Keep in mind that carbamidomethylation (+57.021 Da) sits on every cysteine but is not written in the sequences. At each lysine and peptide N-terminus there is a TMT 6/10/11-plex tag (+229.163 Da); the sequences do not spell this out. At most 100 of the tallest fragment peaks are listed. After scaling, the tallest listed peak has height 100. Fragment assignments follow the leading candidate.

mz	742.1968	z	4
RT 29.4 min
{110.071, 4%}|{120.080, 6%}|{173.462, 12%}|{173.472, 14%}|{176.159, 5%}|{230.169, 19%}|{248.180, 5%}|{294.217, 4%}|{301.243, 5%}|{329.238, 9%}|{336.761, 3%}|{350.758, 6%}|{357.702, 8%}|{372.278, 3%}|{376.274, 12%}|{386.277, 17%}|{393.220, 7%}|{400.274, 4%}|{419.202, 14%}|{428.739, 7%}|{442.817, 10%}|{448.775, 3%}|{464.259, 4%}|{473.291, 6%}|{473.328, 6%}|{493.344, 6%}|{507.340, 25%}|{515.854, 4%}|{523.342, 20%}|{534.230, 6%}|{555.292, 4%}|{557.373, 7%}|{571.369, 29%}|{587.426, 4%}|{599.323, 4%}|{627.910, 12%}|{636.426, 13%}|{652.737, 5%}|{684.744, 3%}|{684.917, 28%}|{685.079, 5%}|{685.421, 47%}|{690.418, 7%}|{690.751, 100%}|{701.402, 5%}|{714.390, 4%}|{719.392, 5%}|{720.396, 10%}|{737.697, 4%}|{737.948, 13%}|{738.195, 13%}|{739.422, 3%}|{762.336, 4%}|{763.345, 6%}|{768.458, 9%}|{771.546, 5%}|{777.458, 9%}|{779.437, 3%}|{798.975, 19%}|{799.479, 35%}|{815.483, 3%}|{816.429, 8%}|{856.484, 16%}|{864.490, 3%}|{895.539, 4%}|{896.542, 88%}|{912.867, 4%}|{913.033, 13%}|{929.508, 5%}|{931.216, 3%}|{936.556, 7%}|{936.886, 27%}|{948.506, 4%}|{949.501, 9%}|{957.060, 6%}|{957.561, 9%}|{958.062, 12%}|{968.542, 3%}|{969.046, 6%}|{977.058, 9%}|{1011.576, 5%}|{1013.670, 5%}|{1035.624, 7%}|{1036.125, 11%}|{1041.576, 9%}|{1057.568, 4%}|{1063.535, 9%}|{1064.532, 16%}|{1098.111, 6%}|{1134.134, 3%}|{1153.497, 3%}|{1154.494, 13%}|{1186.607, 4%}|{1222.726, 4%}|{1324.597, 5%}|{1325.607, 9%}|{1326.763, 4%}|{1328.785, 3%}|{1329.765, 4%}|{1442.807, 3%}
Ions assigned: 376.274 (y1 +K), 523.342 (y2 +F), 636.426 (y3 +I), 896.542 (y5 +PY), 448.775 (y5(2+)), 1011.576 (y6 +D), 684.917 (y7(2+) +K), 798.975 (y9(2+) +LD), 856.484 (y10(2+) +D), 913.033 (y11(2+) +I), 977.058 (y12(2+) +Q), 1041.576 (y13(2+) +E), 1098.111 (y14(2+) +L), 587.426 (b1 +K), 294.217 (b1(2+)), 350.758 (b2(2+) +L), 771.546 (b3 +A), 386.277 (b3(2+)), 442.817 (b4(2+) +L), 1013.670 (b5 +E), 507.340 (b5(2+)), 571.369 (b6(2+) +Q), 627.910 (b7(2+) +I), 685.421 (b8(2+) +D), 1035.624 (b12(2+)), 690.751 (b12(3+)), 777.458 (b14(3+) +PY), 968.542 (y12-NH3(2+)), 737.697 (precursor-H2O(4+)), 737.948 (precursor-NH3(4+)), 473.291 (int. DK), 701.402 (int. DLDK), 120.080 (imm F), 230.169 (tag ion), 738.195 (precursor-NH3(4+) M+1), 799.479 (y9(2+) M+1), 969.046 (y12-NH3(2+) M+1), 1036.125 (b12(2+) M+1)
Assignment: KLALEQIDLDKDPYIFK
Certainty: confident
Modified residues: only the fixed ones
Cleavages seen: 14 of 16
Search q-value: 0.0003
Protein match: Splicing factor 3a subunit 2-like protein (CTHT_0034960, G0S6H7)
Position in protein: 32-48
Species: Chaetomium thermophilum
Observed mass: 2964.758 Da
Residues the ladder does not order: L9-D10, P13-Y14

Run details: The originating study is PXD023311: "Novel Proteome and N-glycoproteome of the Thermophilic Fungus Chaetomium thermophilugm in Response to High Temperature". The analysed material came from Thermochaetoides thermophila. Digestion enzyme: trypsin. How were the spectra acquired? On Q Exactive Plus, using HCD.